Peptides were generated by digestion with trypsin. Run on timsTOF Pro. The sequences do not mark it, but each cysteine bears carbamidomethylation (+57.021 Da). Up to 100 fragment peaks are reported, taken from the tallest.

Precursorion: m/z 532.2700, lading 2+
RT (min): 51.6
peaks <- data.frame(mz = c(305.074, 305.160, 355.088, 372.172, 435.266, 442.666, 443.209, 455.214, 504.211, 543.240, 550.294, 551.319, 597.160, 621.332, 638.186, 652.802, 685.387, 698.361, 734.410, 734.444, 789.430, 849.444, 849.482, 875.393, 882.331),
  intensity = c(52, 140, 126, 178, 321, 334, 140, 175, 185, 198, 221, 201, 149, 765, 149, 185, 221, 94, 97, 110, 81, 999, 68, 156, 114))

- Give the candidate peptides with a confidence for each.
  DVDLADIFR - confident, 99%

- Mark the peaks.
  435.266 (y3), 550.294 (y4), 621.332 (y5), 734.410 (y6), 849.444 (y7), 443.209 (b4), 305.160 (y2-NH3)

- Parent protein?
  Cytochrome P450 CypX (CCNA_00995, A0A0H3C733), residues 26 to 34.

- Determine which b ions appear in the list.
  b4.